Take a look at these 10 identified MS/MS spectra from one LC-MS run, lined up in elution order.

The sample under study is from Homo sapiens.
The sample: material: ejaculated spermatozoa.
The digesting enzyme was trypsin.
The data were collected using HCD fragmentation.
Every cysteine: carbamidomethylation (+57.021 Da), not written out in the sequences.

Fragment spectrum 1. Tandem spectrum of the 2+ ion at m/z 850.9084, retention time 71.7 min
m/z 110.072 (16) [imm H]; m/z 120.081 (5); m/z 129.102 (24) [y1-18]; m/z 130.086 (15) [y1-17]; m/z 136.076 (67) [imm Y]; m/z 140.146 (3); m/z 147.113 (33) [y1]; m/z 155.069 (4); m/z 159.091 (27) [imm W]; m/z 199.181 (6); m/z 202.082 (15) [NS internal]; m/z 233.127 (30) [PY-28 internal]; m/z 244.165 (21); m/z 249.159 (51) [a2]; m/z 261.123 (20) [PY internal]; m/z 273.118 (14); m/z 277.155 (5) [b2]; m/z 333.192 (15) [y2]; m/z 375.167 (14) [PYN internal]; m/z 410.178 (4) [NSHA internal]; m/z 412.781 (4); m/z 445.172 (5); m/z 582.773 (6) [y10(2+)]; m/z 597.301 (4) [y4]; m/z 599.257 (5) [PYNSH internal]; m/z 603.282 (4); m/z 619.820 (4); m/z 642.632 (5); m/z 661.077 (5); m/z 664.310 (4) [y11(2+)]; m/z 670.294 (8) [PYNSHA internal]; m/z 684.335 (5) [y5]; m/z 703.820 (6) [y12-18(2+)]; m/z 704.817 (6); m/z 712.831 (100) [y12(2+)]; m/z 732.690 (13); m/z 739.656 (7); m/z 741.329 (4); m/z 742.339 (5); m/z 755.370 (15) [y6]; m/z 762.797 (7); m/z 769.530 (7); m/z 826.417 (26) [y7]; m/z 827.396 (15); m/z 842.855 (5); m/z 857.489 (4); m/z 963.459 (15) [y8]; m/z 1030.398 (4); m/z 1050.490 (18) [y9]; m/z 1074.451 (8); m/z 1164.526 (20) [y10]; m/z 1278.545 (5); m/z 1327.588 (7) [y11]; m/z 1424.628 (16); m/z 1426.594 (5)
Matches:
* YLPYNSHAASYTWK [confident]
Precursor error: +1.6 ppm | Intensity explained: 75% | Measured neutral mass: 1699.802 Da | Order taken from the database: Y1-L2, Y11-T12

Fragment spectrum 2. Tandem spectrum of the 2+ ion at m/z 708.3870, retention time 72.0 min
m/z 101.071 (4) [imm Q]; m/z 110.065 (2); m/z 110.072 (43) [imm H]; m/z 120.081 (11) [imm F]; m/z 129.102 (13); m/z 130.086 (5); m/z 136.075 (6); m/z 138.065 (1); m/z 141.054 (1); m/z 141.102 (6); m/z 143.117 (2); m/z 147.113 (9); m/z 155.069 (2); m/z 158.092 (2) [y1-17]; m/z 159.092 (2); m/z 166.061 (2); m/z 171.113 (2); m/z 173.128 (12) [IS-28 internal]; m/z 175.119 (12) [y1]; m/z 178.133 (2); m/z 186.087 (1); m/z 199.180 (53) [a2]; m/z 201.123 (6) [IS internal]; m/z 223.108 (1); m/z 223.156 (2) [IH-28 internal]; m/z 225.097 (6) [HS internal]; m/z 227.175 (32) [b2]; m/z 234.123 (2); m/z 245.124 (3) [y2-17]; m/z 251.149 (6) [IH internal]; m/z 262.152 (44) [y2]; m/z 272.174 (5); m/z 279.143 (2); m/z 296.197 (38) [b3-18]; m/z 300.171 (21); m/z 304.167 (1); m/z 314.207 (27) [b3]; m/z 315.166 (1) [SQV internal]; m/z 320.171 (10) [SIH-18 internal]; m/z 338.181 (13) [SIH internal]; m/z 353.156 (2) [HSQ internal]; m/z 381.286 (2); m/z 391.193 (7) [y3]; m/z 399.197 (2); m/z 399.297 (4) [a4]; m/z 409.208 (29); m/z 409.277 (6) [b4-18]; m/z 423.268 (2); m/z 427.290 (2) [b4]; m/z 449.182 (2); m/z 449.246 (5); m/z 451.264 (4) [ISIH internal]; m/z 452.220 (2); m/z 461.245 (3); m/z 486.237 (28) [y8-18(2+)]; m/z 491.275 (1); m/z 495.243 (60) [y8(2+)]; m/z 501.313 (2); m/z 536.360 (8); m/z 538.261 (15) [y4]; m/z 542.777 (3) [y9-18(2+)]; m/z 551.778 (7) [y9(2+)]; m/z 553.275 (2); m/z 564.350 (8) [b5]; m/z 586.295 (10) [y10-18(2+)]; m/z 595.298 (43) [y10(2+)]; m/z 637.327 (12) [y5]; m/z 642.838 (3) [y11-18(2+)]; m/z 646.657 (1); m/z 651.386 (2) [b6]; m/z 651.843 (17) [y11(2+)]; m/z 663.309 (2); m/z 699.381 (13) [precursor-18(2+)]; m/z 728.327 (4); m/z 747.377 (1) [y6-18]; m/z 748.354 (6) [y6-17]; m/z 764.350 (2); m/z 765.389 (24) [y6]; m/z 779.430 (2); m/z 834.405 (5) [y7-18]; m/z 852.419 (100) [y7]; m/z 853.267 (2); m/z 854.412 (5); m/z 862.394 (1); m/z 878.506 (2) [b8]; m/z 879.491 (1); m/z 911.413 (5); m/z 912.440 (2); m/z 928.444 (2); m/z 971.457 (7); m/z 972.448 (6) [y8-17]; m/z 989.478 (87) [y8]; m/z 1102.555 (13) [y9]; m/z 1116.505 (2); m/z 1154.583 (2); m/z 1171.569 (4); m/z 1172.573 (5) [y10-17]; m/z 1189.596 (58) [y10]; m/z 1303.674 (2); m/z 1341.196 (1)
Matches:
* IISIHSQVFESR [confident]
Precursor error: +1.8 ppm | Intensity explained: 82% | Measured neutral mass: 1414.759 Da | Order taken from the database: none

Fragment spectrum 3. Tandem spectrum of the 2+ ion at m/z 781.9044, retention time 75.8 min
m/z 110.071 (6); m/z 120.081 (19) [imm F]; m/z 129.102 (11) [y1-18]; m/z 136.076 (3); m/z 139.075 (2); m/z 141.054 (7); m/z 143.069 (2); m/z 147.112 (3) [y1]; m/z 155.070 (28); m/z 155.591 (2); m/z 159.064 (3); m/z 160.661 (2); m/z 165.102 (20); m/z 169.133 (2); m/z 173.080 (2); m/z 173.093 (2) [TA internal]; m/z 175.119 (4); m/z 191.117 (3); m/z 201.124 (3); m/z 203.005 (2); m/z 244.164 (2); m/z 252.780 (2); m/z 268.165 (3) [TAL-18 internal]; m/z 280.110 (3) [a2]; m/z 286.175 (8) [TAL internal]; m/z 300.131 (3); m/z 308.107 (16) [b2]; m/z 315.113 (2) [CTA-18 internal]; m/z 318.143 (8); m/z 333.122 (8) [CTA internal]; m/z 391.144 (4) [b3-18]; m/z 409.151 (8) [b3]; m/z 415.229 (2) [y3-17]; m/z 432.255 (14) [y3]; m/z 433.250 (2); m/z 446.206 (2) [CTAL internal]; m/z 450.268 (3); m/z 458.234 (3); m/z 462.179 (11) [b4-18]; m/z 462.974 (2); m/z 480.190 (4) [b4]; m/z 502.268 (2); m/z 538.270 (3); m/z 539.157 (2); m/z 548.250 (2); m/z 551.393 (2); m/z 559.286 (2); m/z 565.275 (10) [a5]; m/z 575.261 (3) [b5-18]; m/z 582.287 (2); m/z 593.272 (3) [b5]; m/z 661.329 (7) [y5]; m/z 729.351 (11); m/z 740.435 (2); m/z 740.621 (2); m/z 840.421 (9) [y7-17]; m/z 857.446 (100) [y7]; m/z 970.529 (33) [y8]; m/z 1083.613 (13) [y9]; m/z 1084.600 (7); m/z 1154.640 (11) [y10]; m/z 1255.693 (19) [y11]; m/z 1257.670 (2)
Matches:
* FCTALLPVNDREK [confident]
Precursor error: +1.3 ppm | Intensity explained: 68% | Measured neutral mass: 1561.794 Da | Order taken from the database: F1-C2, P7-V8, N9-D10, R11-E12

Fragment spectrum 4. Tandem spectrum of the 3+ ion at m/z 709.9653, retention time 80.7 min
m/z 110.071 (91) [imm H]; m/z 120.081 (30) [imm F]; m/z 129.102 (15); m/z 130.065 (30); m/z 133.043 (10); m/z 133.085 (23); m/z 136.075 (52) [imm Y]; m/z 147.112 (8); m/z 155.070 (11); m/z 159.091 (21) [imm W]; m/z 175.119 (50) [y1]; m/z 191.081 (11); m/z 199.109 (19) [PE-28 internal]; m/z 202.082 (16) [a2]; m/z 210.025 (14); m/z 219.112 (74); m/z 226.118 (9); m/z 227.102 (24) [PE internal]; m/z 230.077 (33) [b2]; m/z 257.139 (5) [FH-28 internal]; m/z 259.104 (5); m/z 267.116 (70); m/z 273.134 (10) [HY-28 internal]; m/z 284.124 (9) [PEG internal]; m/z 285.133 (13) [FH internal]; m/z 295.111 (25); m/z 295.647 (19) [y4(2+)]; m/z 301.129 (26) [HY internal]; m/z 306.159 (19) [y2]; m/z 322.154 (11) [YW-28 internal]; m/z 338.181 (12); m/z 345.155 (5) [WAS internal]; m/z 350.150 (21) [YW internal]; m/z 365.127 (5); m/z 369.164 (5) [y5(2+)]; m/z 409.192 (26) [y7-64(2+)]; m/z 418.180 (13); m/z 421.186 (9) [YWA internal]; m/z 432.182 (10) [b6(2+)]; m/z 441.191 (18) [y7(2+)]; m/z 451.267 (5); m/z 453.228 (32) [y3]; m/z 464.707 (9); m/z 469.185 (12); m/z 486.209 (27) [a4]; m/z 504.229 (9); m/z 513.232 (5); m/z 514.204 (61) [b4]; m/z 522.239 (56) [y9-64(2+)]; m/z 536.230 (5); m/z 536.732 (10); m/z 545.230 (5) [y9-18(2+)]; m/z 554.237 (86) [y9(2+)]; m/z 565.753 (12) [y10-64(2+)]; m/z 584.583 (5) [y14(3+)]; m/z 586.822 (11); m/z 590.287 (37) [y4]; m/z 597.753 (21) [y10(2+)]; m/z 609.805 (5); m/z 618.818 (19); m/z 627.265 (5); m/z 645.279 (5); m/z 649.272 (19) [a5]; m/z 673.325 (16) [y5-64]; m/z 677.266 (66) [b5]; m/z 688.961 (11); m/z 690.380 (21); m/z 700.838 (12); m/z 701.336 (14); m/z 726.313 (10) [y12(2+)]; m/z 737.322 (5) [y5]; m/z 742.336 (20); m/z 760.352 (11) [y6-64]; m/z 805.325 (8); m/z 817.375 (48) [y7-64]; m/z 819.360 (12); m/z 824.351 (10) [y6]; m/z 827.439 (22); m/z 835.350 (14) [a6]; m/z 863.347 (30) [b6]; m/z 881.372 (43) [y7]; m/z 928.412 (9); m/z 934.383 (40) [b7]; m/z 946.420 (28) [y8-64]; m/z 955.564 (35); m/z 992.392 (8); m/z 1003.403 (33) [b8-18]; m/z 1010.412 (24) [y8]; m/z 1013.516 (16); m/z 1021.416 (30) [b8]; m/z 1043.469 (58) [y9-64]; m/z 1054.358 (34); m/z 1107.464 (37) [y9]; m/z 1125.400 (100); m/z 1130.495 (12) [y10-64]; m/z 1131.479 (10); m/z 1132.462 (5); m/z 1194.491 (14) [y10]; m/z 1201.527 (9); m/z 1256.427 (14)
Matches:
* DNFHYWASPEGSM[+15.9949]HFMR [confident]
Precursor error: +0.6 ppm | Intensity explained: 64% | Measured neutral mass: 2126.874 Da | Order taken from the database: D1-N2

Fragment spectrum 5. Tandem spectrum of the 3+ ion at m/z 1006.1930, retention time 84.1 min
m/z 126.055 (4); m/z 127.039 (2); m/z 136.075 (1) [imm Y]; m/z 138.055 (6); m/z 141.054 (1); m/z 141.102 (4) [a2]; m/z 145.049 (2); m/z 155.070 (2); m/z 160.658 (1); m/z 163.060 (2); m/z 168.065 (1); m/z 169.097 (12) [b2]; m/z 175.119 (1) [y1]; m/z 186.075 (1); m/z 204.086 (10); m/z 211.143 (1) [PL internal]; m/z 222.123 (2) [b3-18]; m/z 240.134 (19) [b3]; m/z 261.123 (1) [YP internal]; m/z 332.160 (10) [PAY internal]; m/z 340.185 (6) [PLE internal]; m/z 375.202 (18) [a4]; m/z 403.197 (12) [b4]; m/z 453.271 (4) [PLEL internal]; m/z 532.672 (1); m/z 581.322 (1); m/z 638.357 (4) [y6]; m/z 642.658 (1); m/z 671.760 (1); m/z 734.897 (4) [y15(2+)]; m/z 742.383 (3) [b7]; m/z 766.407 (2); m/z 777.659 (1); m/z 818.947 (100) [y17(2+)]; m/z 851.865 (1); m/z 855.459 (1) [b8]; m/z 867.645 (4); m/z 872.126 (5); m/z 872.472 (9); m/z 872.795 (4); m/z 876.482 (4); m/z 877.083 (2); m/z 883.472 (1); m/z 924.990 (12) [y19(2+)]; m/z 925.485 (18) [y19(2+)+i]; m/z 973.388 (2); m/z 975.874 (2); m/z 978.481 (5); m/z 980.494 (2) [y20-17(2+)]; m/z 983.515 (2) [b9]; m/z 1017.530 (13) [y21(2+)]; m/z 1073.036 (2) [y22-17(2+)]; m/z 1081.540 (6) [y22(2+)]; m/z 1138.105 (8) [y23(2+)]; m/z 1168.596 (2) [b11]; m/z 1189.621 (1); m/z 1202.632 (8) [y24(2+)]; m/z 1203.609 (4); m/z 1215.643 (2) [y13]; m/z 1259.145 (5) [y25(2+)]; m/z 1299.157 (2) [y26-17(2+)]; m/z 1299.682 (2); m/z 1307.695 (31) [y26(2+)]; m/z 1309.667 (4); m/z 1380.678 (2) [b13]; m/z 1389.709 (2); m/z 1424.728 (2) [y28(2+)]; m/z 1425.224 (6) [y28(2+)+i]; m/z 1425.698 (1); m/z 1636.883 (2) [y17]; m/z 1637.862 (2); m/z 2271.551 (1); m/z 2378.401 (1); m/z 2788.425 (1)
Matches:
* APAYPLELQGQPDPAPRPGPPAGTPPPTAR [fairly confident]
Precursor error: +0.2 ppm | Intensity explained: 77% | Measured neutral mass: 3015.557 Da | Order taken from the database: A1-P2, G10-Q11, P12-D13, P14-A15, P16-R17, P18-T24, P25-A29

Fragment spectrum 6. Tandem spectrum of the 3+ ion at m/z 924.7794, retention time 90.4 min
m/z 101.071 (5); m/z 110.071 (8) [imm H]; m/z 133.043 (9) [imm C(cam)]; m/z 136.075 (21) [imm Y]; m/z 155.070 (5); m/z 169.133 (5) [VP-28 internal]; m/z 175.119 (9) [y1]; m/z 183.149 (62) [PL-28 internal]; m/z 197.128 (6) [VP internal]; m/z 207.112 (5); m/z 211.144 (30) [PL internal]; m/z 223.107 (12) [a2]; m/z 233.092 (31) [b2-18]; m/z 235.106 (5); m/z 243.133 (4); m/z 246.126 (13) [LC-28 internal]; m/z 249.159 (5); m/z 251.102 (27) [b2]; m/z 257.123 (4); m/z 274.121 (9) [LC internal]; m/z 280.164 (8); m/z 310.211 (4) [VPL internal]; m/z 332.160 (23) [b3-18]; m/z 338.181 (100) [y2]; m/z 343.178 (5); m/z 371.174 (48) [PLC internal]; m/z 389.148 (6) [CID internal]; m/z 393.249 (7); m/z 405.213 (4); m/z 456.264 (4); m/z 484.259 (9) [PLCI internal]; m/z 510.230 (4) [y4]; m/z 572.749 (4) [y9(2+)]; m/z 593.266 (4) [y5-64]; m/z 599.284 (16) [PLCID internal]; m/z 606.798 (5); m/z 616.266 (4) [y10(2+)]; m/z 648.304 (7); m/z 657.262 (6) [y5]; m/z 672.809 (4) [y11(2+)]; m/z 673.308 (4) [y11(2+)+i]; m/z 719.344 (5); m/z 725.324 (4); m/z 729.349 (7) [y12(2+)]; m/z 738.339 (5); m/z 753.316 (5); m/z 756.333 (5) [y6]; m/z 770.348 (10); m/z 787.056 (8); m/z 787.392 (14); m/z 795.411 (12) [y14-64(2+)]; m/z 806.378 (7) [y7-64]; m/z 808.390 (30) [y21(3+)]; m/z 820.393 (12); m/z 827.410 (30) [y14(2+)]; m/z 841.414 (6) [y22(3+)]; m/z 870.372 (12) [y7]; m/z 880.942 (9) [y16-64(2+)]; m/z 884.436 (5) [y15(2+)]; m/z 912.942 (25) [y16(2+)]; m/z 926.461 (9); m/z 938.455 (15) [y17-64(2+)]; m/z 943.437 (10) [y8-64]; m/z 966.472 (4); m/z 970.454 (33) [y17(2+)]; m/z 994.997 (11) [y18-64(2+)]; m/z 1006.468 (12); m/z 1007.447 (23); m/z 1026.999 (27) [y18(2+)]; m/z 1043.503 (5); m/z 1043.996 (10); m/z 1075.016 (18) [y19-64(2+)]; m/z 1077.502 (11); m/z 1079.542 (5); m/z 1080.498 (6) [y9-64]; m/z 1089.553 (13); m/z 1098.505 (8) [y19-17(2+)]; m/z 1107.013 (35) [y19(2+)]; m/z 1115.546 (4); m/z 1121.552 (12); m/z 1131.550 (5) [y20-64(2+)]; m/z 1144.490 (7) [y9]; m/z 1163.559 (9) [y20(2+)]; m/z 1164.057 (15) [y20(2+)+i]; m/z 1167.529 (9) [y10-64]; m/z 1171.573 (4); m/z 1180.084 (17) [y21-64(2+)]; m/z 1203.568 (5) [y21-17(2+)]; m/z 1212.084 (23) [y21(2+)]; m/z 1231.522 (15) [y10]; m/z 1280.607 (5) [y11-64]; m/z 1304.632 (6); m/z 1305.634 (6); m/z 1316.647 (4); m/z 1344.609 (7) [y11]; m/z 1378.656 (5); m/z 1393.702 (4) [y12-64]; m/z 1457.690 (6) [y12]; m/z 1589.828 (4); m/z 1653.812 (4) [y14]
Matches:
* YSVPLCIDGNPVLLSHHNVM[+15.9949]GDYR [confident]
Precursor error: +0.1 ppm | Intensity explained: 77% | Measured neutral mass: 2771.316 Da | Order taken from the database: Y1-S2, P11-V12, G21-D22

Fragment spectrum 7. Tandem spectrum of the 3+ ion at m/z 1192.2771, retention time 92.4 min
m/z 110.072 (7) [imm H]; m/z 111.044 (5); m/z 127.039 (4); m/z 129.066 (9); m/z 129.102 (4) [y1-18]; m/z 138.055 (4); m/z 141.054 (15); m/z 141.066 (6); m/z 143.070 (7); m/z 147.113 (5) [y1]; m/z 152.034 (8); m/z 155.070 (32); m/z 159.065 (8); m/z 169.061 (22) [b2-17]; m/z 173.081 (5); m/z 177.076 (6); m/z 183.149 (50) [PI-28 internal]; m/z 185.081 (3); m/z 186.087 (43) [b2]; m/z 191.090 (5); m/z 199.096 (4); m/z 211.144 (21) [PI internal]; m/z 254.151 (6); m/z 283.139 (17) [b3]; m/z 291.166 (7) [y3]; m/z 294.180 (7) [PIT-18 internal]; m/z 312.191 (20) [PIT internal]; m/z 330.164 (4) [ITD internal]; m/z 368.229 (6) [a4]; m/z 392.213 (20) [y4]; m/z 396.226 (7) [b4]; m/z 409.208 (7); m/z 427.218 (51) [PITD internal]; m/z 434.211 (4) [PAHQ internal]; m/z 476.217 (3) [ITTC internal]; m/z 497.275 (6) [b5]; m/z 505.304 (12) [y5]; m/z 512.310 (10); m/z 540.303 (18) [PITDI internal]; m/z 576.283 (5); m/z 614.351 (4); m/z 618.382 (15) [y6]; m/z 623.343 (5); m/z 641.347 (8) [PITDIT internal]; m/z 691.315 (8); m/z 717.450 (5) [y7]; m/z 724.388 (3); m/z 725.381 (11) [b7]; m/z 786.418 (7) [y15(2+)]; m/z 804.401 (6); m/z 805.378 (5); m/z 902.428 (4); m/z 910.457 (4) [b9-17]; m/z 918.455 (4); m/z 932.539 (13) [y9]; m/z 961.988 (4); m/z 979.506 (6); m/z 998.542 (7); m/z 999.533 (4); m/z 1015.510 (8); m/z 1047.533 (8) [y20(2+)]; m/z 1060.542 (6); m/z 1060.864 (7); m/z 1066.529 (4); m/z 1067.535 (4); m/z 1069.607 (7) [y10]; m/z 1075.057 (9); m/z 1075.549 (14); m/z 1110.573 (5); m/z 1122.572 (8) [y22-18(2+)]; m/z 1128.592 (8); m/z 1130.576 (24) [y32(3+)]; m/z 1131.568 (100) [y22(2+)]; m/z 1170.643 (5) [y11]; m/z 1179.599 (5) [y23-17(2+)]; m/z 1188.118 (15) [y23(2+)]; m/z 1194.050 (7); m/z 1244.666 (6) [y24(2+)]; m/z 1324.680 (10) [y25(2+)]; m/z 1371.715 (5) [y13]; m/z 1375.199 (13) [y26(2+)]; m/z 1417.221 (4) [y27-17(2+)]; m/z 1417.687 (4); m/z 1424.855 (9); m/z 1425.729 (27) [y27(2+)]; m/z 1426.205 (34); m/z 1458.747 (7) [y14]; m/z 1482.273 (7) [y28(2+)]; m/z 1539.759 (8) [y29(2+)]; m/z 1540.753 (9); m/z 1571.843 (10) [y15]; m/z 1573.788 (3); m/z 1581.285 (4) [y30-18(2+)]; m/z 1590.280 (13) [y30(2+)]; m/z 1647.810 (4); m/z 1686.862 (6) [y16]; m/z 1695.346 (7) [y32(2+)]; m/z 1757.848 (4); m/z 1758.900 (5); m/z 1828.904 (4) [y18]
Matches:
* GQPITDITTCLIPAHQAADLSSNTHSQVLLTGSK [confident]
Precursor error: -0.1 ppm | Intensity explained: 67% | Measured neutral mass: 3573.809 Da | Order taken from the database: G1-Q2, P13-A14, H15-Q16, S22-N23, S26-Q27, G32-S33

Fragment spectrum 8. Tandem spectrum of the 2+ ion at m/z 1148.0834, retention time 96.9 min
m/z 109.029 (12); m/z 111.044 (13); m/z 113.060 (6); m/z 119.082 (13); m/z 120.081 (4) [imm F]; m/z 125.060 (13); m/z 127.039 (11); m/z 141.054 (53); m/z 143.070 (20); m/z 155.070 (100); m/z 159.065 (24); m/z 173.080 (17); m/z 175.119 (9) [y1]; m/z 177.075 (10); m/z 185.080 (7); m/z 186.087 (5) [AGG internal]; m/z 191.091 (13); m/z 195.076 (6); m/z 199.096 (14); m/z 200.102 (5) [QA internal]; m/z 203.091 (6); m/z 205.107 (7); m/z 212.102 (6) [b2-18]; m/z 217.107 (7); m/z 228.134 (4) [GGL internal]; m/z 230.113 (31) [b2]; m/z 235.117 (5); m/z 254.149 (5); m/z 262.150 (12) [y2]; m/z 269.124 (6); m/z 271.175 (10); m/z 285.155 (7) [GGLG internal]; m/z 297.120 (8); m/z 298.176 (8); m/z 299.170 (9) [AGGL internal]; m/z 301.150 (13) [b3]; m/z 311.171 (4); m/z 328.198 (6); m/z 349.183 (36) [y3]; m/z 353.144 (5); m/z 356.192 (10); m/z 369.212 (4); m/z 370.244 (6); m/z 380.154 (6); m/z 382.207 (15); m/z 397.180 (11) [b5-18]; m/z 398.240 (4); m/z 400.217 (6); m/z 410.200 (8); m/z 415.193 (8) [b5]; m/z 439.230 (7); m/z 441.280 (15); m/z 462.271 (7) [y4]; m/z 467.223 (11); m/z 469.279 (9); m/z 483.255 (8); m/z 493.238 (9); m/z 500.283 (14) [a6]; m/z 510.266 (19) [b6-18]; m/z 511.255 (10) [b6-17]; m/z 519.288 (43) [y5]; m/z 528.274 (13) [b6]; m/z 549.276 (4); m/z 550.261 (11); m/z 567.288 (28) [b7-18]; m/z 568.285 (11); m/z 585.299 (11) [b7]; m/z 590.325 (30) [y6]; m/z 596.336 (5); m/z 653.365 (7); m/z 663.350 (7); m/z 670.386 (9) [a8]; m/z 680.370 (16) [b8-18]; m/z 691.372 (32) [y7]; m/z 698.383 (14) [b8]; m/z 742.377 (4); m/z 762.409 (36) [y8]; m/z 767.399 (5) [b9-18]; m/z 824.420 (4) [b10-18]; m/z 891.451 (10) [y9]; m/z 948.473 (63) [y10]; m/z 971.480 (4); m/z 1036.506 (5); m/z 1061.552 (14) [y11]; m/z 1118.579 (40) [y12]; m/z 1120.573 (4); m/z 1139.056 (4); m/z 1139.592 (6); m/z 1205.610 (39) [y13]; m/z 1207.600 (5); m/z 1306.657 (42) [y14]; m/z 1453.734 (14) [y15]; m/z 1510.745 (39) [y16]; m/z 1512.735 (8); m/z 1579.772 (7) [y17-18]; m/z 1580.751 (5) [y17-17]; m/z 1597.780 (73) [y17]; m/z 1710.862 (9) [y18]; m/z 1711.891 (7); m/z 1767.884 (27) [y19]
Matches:
* TQAGGLGISGFTSGLGEATAGLSSR [confident]
Precursor error: +0.9 ppm | Intensity explained: 57% | Measured neutral mass: 2294.152 Da | Order taken from the database: T1-Q2

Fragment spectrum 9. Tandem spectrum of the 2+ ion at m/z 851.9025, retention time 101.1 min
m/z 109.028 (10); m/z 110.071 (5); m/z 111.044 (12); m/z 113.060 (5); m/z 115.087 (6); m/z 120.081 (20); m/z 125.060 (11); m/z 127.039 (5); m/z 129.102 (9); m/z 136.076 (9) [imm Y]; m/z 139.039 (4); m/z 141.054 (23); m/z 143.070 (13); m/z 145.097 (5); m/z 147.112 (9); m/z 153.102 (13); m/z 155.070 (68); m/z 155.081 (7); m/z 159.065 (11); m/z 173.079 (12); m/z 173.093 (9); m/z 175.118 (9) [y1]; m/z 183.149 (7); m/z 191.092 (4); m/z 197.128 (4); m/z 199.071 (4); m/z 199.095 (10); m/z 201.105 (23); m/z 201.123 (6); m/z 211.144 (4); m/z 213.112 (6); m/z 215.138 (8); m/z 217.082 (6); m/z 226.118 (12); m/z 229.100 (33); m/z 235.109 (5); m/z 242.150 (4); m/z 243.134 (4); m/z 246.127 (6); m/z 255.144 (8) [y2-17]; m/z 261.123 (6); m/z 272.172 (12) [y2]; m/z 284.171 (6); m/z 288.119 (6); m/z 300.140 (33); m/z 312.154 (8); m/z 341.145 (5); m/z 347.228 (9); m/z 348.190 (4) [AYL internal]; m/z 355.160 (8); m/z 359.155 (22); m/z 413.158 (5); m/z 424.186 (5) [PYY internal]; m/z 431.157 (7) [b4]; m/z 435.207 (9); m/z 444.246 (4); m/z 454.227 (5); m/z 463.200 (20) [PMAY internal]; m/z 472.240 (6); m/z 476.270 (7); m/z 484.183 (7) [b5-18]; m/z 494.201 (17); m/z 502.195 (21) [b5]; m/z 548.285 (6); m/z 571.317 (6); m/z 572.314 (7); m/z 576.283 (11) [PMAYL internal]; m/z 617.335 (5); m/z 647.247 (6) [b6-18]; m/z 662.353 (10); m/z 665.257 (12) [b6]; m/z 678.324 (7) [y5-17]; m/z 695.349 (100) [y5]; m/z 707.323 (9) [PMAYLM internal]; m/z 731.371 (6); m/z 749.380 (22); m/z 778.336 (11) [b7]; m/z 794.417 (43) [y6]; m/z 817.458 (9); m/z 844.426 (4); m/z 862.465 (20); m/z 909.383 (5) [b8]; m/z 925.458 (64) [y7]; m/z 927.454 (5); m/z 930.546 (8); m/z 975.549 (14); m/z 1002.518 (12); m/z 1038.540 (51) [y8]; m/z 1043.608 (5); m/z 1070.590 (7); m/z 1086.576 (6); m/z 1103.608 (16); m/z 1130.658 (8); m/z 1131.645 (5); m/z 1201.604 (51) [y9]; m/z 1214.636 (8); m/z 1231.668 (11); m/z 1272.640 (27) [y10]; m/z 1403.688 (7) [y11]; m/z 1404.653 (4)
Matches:
* SDPMAYLMVPYYPR [confident]
Precursor error: +0.6 ppm | Intensity explained: 40% | Measured neutral mass: 1701.790 Da | Order taken from the database: S1-P3, P10-Y12
Likely co-fragmented peptide: ATADIQQLLSWESLK/2 at m/z 851.96, with 147.11 (y1), 173.09 (b2), 347.23 (y3), 359.16 (b4), 472.24 (b5), 476.27 (y4), 662.35 (y5), 749.38 (y6), 862.47 (y7), 975.55 (y8), 1103.61 (y9), 1231.67 (y10)

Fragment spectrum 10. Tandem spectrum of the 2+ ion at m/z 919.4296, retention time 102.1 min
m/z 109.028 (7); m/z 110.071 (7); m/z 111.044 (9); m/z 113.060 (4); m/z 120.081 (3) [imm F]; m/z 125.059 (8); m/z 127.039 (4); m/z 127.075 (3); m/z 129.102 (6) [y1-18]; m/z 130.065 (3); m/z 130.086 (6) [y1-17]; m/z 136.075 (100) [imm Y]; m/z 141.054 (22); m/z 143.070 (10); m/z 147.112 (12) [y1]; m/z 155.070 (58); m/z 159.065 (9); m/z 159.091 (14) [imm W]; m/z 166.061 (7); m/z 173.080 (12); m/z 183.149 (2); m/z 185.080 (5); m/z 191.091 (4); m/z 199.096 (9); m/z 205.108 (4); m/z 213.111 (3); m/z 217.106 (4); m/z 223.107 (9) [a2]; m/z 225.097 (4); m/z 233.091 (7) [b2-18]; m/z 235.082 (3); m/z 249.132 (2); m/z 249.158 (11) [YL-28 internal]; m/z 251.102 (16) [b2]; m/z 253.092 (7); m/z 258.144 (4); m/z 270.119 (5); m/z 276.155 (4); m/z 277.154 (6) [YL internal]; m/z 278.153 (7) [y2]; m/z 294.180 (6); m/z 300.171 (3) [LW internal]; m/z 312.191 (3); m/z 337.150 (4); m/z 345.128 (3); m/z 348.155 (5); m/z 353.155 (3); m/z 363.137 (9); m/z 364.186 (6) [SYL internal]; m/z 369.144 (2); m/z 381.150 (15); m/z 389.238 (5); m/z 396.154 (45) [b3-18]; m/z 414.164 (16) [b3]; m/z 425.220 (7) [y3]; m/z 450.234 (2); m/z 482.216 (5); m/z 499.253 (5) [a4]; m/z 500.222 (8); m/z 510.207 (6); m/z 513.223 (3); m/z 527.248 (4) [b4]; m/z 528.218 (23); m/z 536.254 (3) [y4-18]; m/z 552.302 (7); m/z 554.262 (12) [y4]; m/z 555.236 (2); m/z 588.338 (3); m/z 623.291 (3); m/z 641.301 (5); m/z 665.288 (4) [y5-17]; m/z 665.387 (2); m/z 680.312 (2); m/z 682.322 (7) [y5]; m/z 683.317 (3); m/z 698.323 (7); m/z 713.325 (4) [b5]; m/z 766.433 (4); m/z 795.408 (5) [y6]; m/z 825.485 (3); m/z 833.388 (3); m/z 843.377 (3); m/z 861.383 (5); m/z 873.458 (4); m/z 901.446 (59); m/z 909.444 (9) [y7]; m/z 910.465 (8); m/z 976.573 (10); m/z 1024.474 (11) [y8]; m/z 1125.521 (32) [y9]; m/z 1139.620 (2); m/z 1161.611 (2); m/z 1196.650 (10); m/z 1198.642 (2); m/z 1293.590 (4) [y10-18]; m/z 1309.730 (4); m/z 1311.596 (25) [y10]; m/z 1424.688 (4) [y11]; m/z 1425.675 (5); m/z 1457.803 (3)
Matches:
* YSYLWTDNLQEFMK [confident]
Precursor error: +2.9 ppm | Intensity explained: 45% | Measured neutral mass: 1836.845 Da | Order taken from the database: Y1-S2